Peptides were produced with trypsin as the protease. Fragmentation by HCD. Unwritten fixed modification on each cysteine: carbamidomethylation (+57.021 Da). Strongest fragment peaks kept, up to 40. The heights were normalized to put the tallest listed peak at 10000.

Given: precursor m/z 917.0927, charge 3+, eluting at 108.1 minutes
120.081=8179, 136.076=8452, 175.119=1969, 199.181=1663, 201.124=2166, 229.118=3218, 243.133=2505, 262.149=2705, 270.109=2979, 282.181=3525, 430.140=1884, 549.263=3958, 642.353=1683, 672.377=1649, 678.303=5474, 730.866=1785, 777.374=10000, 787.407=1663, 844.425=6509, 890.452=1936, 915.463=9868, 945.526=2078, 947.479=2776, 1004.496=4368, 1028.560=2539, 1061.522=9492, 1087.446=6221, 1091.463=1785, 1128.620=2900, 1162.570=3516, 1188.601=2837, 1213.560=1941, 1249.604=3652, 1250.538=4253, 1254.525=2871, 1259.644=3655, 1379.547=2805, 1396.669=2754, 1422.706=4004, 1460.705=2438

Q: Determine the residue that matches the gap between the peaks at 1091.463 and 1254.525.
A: Here the gap is 163.062, a match for tyrosine (Y) with its residue mass of 163.063.

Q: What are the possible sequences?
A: EVIQNYGDDGYVFSTGGGIVESAESR
Confidence in the match: 0.99

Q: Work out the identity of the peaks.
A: {"175.119": "y1", "262.149": "y2", "549.263": "y5", "678.303": "y6", "777.374": "y7", "890.452": "y8", "947.479": "y9", "1004.496": "y10", "1061.522": "y11", "1162.570": "y12", "1249.604": "y13", "1396.669": "y14", "229.118": "b2", "1091.463": "b10", "1254.525": "b11", "201.124": "a2", "120.081": "Imm-F", "136.076": "Imm-Y"}

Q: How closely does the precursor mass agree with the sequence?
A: By calculation the m/z is 917.0911, which means an error of +1.7 ppm.